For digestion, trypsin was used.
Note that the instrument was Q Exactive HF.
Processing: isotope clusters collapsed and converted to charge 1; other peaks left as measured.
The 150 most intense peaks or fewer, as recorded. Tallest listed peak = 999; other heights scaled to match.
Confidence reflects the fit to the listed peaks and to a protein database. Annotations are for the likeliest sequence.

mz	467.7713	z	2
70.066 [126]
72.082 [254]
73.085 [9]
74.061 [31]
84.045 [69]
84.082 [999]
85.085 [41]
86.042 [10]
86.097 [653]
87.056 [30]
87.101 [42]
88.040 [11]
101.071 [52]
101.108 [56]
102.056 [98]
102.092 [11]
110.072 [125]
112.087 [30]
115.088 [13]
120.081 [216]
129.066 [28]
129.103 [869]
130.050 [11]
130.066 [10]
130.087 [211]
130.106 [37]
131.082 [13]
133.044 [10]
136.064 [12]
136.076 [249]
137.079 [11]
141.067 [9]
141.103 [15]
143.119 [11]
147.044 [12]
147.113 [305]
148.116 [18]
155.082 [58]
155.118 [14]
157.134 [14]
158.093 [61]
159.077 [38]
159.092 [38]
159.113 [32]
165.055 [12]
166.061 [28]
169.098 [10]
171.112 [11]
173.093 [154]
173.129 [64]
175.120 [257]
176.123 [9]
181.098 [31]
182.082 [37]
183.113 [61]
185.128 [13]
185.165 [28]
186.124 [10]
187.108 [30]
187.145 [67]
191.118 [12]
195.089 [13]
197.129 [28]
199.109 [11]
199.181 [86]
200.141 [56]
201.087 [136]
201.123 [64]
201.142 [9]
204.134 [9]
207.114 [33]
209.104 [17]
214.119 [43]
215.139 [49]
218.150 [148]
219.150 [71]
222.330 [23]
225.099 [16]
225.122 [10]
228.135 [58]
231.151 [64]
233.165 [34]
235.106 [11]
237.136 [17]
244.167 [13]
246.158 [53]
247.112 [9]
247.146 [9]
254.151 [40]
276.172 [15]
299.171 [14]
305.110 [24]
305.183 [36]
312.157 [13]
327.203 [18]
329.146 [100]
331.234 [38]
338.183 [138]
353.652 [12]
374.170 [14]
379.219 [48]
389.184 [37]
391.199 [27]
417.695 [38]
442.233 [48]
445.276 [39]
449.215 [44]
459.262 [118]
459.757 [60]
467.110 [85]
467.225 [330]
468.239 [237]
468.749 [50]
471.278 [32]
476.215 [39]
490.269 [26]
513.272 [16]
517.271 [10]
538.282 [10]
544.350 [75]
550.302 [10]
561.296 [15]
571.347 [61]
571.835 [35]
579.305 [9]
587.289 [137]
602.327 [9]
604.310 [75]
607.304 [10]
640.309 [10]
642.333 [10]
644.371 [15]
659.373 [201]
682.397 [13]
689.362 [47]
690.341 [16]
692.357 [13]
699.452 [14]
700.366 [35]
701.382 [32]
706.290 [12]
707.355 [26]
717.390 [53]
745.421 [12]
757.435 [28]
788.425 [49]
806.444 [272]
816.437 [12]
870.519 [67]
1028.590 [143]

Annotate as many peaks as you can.
84.082 immonium K-NH3 | 129.103 y1-H2O | 86.097 immonium L/I | 147.113 y1 | 806.444 y7 | 72.082 immonium V | 120.081 immonium F | 130.087 y1-NH3 | 659.373 y6 | 218.150 y2 | 587.289 b5-NH3 | 459.262 precursor-NH3++ | 329.146 int. DVN | 544.350 y5 | 604.310 b5 | 201.123 y2-NH3 | 101.108 a1 | 200.141 y2-H2O | 717.390 b6 | 788.425 b7 | 442.233 int. DVNL | 87.101 immonium L/I iso1 | 85.085 immonium K-NH3 iso1 | 476.215 int. FDVN | 445.276 y4 | 331.234 y3 | 700.366 b6-NH3 | 87.056 immonium N | 391.199 b3 | 490.269 b4 | 327.203 int. VNL | 148.116 y1 iso1 | 276.172 b2 | 299.171 int. NLA | 374.170 b3-NH3 | 88.040 immonium D | 201.142 y2-H2O iso1 | 73.085 immonium V iso1

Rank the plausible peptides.
KFDVNLAK
Reliability: confident, 99%